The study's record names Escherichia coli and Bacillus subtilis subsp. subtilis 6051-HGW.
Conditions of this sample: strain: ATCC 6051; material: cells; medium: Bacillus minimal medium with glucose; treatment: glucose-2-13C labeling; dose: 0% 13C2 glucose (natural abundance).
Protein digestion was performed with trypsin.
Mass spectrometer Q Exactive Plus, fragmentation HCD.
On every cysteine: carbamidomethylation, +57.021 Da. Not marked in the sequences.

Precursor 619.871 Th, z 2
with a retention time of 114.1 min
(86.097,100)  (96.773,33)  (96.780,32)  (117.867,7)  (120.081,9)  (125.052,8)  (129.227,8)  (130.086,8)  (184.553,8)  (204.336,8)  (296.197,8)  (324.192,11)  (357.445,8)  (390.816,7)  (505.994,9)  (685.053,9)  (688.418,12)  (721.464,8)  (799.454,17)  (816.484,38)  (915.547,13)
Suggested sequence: [Gln->pyro-Glu]-QVIVQDISLLK
Est. probability: 90%
Calculated mass: 1237.7282 Da; Intensity explained: 58%; Backbone bonds with an ion: 3 of 10; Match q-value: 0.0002; Precursor neutral mass: 1237.727 Da; Order not shown by the fragments: Q1-I3, D6-K11
Annotated peaks: 86.10 (immonium L/I), 130.09 (y1-NH3), 296.20 (a3), 324.19 (b3), 688.42 (y6), 799.45 (y7-NH3), 816.48 (y7), 915.55 (y8)